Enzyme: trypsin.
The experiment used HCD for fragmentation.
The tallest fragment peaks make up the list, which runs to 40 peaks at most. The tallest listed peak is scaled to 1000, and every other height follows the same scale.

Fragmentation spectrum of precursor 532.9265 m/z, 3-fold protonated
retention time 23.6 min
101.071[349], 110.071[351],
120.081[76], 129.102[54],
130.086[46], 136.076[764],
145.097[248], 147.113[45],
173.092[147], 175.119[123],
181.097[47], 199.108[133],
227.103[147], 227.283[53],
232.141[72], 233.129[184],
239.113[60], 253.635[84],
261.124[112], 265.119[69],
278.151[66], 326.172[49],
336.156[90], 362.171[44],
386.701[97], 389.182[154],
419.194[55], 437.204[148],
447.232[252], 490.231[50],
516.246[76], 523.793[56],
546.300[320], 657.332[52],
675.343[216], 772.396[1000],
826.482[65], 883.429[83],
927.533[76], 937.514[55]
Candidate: TAYTPYQPEVSQGR - confident
Mods: none
Calculated monoisotopic mass: 1595.7580 Da
Explained intensity: 82%
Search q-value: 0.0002
Measured neutral mass: 1595.758 Da
Order not fixed by the main ion series: T1-A2, P5-Q7, S11-Q12
Ion assignments:
| m/z | ion |
|---|---|
| 101.07 | imm. Q |
| 136.08 | imm. Y |
| 145.10 | a2 |
| 173.09 | b2 |
| 175.12 | y1 |
| 181.10 | int(TP-H2O) |
| 199.11 | int(TP) |
| 227.10 | int(PE) |
| 232.14 | y2 |
| 233.13 | int(PY-CO) |
| 261.12 | int(PY) |
| 265.12 | int(YT) |
| 326.17 | int(PEV) |
| 336.16 | b3 |
| 362.17 | int(YTP) |
| 386.70 | y7^2+ |
| 389.18 | int(PYQ) |
| 419.19 | b4-H2O |
| 437.20 | b4 |
| 447.23 | y4 |
| 490.23 | int(TPYQ) |
| 516.25 | b5-H2O |
| 546.30 | y5 |
| 657.33 | y6-H2O |
| 675.34 | y6 |
| 772.40 | y7 |
| 883.43 | y8-NH3 |